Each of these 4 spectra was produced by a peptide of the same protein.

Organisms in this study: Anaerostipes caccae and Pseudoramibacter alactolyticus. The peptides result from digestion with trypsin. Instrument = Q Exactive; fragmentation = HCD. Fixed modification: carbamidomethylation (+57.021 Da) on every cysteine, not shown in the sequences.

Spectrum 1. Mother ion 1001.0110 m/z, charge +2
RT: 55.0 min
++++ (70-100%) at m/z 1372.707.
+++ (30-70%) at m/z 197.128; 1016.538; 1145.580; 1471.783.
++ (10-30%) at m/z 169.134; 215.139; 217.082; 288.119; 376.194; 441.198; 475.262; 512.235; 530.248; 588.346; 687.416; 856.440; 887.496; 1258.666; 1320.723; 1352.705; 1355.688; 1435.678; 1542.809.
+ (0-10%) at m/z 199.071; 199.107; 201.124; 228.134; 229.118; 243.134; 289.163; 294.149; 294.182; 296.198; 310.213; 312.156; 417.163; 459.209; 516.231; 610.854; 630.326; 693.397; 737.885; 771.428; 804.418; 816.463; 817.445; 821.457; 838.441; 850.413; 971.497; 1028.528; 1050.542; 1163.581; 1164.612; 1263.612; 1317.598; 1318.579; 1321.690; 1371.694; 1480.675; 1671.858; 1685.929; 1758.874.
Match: EISEAVNLEEAEVIVSGGR (99%)
Peaks accounted for: 199.071 int SE-H2O; 201.124 int IS; 215.139 a2; 217.082 int SE; 228.134 int NL; 229.118 int EV; 243.134 b2; 288.119 int SEA; 289.163 y3; 312.156 b3-H2O; 376.194 y4; 441.198 b4-H2O; 459.209 b4; 475.262 y5; 512.235 b5-H2O; 530.248 b5; 588.346 y6; 687.416 y7; 816.463 y8; 856.440 b8; 887.496 y9; 1016.538 y10; 1145.580 y11; 1258.666 y12; 1355.688 y13-NH3; 1372.707 y13; 1471.783 y14; 1542.809 y15; 1671.858 y16; 1758.874 y17

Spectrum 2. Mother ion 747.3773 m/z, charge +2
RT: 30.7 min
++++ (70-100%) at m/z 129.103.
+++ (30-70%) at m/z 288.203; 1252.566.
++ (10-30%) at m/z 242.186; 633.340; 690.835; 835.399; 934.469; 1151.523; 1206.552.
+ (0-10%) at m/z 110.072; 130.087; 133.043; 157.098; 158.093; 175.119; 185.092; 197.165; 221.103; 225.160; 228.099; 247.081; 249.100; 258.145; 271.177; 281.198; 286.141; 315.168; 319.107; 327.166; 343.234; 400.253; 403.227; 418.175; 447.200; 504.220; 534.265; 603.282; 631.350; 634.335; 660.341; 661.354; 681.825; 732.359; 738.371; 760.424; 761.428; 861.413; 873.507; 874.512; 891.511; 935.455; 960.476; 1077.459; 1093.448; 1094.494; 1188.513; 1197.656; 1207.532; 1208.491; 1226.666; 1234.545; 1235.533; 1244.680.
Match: LKTGCVSDVMDLR (99%)
Peaks accounted for: 133.043 Imm-C(cam); 158.093 y1-NH3; 175.119 y1; 225.160 b2-NH3; 242.186 b2; 271.177 y2-NH3; 288.203 y2; 319.107 int TGC; 343.234 b3; 400.253 b4; 403.227 y3; 418.175 int TGCV; 447.200 int KTGC; 633.340 y5; 681.825 y12-H2O++; 690.835 y12++; 738.371 prec-H2O++; 835.399 y7; 861.413 b8; 934.469 y8; 960.476 b9; 1094.494 y9; 1151.523 y10; 1206.552 b11; 1234.545 y11-H2O; 1235.533 y11-NH3; 1252.566 y11

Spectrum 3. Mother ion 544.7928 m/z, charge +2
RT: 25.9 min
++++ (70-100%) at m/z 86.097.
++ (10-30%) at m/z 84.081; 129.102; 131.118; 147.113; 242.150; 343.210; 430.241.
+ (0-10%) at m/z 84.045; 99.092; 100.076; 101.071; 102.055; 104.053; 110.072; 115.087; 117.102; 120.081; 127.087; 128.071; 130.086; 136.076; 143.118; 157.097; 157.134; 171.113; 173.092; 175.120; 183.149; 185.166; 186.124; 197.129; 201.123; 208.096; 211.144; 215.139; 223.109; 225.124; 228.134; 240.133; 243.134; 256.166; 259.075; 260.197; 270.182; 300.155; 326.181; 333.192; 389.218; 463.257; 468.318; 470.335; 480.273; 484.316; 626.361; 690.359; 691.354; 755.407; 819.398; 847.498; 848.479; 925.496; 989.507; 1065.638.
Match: VGLEM[Oxidation]LSPAR (99%)
Peaks accounted for: 84.045 Imm-E-H2O; 86.097 Imm-L/I; 102.055 Imm-E; 104.053 Imm-M; 129.102 a2; 143.118 int GL-CO; 157.097 b2; 171.113 int GL; 175.120 y1; 201.123 int LS; 215.139 int LE-CO; 225.124 int LE-H2O; 243.134 int LE; 270.182 b3; 300.155 int GLE; 326.181 y3-NH3; 343.210 y3; 430.241 y4; 626.361 y6-CH4SO; 690.359 y6; 755.407 y7-CH4SO; 819.398 y7; 989.507 y9

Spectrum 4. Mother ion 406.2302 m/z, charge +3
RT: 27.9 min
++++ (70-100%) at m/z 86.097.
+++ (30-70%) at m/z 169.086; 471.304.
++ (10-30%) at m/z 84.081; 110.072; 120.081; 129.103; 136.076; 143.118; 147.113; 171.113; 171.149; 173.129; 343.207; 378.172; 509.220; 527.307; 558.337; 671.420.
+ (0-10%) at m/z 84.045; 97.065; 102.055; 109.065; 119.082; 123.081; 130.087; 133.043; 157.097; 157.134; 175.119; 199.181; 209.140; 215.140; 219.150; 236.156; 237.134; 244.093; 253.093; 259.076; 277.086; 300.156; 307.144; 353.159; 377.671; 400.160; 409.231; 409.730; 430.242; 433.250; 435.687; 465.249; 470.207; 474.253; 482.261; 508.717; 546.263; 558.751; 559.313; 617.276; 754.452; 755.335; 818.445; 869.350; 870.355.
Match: VGLEM[Oxidation]LSPARK (99%)
Peaks accounted for: 84.045 Imm-E-H2O; 84.081 Imm-K-NH3; 86.097 Imm-L/I; 102.055 Imm-E; 129.103 a2; 130.087 y1-NH3; 147.113 y1; 157.097 b2; 236.156 y4++; 300.156 int GLE; 409.730 y7++; 465.249 y8-H2O++; 471.304 y4; 474.253 y8++; 482.261 b5-CH4SO; 527.307 y10-CH4SO++; 546.263 b5; 558.337 y5; 559.313 y10++; 671.420 y6; 818.445 y7

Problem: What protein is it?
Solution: Electron transfer flavoprotein FAD-binding domain protein (etfA, B0MCQ6, Anaerostipes caccae).

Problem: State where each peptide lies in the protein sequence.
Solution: VGLEMLSPAR (33-42), VGLEMLSPARK (33-43), LKTGCVSDVMDLR (127-139), EISEAVNLEEAEVIVSGGR (210-228).

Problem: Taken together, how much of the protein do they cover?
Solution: 13%, that is 43 of 342 residues.